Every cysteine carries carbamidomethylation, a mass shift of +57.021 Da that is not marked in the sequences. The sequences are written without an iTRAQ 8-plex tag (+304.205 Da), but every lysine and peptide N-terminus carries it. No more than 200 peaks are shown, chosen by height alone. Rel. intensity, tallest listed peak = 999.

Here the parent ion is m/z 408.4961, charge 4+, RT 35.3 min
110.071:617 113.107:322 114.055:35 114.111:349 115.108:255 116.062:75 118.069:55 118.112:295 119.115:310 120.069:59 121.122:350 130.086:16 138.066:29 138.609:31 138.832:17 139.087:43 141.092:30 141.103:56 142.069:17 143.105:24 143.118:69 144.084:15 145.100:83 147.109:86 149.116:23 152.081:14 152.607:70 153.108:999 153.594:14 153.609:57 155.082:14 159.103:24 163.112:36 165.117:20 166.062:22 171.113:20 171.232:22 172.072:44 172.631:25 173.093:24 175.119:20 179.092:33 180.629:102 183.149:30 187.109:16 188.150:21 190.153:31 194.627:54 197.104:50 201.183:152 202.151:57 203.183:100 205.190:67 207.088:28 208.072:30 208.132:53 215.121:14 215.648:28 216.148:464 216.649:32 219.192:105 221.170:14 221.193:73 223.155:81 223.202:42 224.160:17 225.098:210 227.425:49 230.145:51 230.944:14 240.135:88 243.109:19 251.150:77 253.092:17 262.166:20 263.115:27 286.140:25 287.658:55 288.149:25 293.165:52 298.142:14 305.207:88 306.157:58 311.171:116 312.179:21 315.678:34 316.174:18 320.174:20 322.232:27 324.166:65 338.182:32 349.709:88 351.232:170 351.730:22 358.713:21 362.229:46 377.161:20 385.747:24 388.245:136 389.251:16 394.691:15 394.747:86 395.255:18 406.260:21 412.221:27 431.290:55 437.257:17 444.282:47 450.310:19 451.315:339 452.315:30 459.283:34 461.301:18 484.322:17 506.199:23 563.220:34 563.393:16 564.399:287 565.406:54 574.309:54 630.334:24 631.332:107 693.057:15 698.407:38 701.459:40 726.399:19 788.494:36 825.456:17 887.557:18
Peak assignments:
y1: 451.32
y2: 564.40
y3: 701.46
y3^2+: 351.23
y4: 788.49
y4^2+: 394.75
y5: 887.56
y5^2+: 444.28
b1: 388.25
b2: 459.28
b3: 574.31
b4: 631.33
y4-18^2+: 385.75
b5-18: 726.40
a2: 431.29
int. DGI: 286.14
int. VSH: 324.17
int. SHL: 338.18
H immonium: 110.07
reporter ion: 113.11
reporter ion: 114.11
reporter ion: 115.11
reporter ion: 118.11
reporter ion: 119.12
reporter ion: 121.12
y3^2+ iso1: 351.73
b1 iso1: 389.25
y1 iso1: 452.32
y2 iso1: 565.41
Peptide candidates:
- T(-h2o)ADGIVSHLK | 0.85
Molecular formula: C59[13C]14H123N19[15N]2O20
Share of listed intensity explained: 43%
Bonds covered: 9 of 9
From protein: Protein disulfide-isomerase (Pdia3, D3K382)
Protein's organism: Capra hircus
Precursor neutral mass: 1629.955 Da
Order taken from the database: none

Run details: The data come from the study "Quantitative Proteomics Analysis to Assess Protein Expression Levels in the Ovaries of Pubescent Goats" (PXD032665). The sample was taken from Capra hircus. Sample conditions: strain: Anhui white goat; material: ovary; itraq mix: prepubertal and pubertal ovaries. Proteins were proteolysed with trypsin. The instrument was Q Exactive HF.